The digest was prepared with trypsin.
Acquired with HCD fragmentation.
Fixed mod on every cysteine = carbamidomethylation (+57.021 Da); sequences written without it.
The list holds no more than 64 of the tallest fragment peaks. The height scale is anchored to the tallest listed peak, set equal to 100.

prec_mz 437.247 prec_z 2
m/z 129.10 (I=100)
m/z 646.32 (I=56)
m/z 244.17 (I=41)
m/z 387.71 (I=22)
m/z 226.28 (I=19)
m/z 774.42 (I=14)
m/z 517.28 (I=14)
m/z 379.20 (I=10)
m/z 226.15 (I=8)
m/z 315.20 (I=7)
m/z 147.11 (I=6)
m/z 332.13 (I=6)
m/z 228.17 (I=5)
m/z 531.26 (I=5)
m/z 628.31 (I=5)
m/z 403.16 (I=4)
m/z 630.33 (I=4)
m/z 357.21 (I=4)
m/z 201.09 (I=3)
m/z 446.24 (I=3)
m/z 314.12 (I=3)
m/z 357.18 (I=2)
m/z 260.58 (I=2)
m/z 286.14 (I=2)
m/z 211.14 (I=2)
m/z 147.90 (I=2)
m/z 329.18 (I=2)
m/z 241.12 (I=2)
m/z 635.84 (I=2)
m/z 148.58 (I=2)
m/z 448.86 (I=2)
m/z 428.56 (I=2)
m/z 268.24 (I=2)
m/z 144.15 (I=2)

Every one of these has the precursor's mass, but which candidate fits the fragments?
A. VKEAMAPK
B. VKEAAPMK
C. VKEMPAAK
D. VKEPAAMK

(A)
b and y ions that find a matching peak: 11 for A, 8 for B, 7 for C and 7 for D.

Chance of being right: 99%
Fragment annotation: y1-H2O (129.10), y1 (147.11), internal EA (201.09), b2-NH3 (211.14), y2-H2O (226.15), b2 (228.17), y2 (244.17), internal EAM-H2O (314.12), y3 (315.20), internal KEA (329.18), internal EAM (332.13), b3 (357.21), y7-NH3^2 (379.20), y7^2 (387.71), internal EAMA (403.16), y4 (446.24), y5 (517.28), y6-H2O (628.31), b6 (630.33), y6 (646.32), y7 (774.42)